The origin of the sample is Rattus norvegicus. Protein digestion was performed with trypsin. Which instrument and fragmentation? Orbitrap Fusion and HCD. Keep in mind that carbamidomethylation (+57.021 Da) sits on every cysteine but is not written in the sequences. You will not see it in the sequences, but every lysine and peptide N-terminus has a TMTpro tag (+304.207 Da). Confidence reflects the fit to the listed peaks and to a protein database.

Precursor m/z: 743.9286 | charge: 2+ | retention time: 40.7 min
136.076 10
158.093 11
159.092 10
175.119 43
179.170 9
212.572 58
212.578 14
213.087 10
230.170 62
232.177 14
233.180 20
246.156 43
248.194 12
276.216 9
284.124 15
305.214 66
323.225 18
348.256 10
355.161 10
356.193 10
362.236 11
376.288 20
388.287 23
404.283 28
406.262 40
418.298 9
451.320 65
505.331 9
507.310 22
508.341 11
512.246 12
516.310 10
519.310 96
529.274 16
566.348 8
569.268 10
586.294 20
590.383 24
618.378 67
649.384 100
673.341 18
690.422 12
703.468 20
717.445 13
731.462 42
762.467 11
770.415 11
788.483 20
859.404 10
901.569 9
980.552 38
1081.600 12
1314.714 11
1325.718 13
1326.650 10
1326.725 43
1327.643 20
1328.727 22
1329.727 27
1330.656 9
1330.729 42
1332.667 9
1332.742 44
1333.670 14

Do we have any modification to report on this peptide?
Nope.

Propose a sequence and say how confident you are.
TTPLALGPGEAR
Chance of being right: 99%

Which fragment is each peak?
y1 +R: 175.119
y2 +A: 246.156
y5 +PGE: 529.274
y6 +G: 586.294
y8 +AL: 770.415
y10 +PL: 980.552
y11 +T: 1081.600
b1 +T: 406.262
b2 +T: 507.310
b4 +PL: 717.445
b5 +A: 788.483
b6 +L: 901.569
y1-NH3: 158.093
y5-NH3: 512.246
y6-NH3: 569.268
int PGE: 284.124
int PGEA: 355.161
intact tag: 305.214